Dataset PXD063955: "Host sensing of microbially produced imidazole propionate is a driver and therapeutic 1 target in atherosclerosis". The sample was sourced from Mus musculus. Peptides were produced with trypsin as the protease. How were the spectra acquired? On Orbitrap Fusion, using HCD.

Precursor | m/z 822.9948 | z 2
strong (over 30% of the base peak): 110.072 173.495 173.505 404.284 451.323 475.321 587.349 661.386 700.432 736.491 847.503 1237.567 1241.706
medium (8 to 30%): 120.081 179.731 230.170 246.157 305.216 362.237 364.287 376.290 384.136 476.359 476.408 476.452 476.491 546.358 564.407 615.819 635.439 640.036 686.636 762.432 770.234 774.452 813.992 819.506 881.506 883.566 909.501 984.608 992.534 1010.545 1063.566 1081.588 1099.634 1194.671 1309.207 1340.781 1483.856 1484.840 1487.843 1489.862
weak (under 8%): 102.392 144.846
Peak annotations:
120.081 imm F
305.216 tag ion
376.290 a1
404.284 b1
451.323 y1
475.321 b2
546.358 b3
564.407 y2
635.439 y3
661.386 b4
736.491 y4
762.432 b5
813.992 prec-18^2+
881.506 a6
883.566 y5
909.501 b6
984.608 y6
992.534 b7-18
1010.545 b7
1081.588 b8
1099.634 y7
1194.671 b9
1241.706 y9
Call: (+304.21)-VAADTFTALK(+304.21) (confidence 99%)
PTMs: a TMTpro tag on the N-terminus and a TMTpro tag on K10
Calculated mass: 1643.9744 Da
Error: +0.4 ppm
Backbone bonds with an ion: 9 of 9
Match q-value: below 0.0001
Measured neutral mass: 1643.975 Da
Likely co-fragmented peptide: (+304.21)-GPQLFHMDPSGTFVQC(+57.02)DAR (3+, m/z 823.06): y2 246.157, b3 587.349, b4 700.432, b5 847.503, y11 1237.567